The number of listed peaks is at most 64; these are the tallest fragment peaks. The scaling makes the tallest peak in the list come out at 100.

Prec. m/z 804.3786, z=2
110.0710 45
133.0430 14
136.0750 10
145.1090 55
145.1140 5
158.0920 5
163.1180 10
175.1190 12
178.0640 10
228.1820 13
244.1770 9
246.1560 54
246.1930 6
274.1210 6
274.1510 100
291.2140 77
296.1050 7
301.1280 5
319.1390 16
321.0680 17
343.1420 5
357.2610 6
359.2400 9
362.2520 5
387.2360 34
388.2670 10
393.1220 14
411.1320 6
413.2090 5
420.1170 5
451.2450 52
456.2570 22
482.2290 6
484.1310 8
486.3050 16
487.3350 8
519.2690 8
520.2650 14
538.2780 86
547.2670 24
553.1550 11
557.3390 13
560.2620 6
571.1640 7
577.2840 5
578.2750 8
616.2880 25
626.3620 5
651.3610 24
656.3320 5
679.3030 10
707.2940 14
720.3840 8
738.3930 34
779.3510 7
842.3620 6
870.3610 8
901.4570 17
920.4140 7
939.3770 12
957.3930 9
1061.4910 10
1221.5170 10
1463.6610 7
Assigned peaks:
b(1)+	274.1510
y(3)+	538.2780
y(1)+	291.2140
intact tag	145.1090
a(1)+	246.1560
y(2)+	451.2450
y(5)+	738.3930
b(2)+	387.2360
b(3)+	547.2670
y(4)+	651.3610
y(6)+	901.4570
int. C[+57.0215]C[+57.0215]	321.0680
b(4)+	707.2940
y(3)-H2O+	520.2650
Imm-C(cam)	133.0430
int. C[+57.0215]YS-H2O	393.1220
b(6)-H2O+	939.3770
a(4)+	679.3030
y(8)+	1221.5170
Imm-Y	136.0750
y(7)+	1061.4910
a(2)+	359.2400
b(6)+	957.3930
a(3)+	519.2690
int. C[+57.0215]C[+57.0215]Y	484.1310
b(5)+	870.3610
y(5)-H2O+	720.3840
int. C[+57.0215]C[+57.0215]YS	571.1640
int. IC[+57.0215]	274.1210
int. C[+57.0215]YS	411.1320
a(5)+	842.3620
First choice: [+144.1021]-EIC[+57.0215]C[+57.0215]YSISC[+57.0215]K[+144.1021]
Probability: 99%
Modified residues: an iTRAQ 4-plex tag on the N-terminus, carbamidomethylation on C3, carbamidomethylation on C4, carbamidomethylation on C9 and an iTRAQ 4-plex tag on K10
Molecular formula: C61[13C]6H110N16[15N]2O21S3
Precursor mass error: +1.8 ppm
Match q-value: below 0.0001
Observed mass: 1606.743 Da
Order not fixed by the main ion series: none

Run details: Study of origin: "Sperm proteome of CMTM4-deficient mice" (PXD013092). Taxon: Mus musculus. The peptides come from proteins digested with trypsin. Acquired on Q Exactive.